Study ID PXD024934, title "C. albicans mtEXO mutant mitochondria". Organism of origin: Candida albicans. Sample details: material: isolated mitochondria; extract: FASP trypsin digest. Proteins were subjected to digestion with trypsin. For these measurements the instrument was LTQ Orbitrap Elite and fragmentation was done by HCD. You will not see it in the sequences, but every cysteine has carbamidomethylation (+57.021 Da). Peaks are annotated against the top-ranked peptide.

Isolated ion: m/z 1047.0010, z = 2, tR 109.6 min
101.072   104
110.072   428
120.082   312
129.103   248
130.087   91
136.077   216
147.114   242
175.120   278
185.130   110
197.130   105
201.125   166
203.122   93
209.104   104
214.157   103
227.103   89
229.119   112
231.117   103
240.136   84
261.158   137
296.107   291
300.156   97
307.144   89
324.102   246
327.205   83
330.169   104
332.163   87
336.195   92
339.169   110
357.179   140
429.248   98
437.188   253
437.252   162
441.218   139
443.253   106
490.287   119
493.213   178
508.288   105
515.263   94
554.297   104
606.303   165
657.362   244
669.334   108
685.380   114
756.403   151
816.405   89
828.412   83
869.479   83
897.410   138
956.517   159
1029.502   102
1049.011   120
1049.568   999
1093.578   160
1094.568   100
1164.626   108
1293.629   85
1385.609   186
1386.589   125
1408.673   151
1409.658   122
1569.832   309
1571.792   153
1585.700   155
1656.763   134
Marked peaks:
175.120,y1
1385.609,y13
1656.763,y16
897.410,y17++
201.125,b2
437.252,b4
508.288,b5
110.072,imm. H
120.082,imm. F
Likeliest peptide: VTVHASIGGTSMSDDIEAFR (fairly confident)
Theoretical neutral mass: 2091.9895 Da
Bonds covered: 6 of 19
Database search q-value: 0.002
Source protein: ATP-dependent RNA helicase eIF4A (TIF1, P87206)
Species: Candida albicans
Measured neutral mass: 2091.987 Da
Stretches of unproven order: V1-T2, S6-I7, G8-F19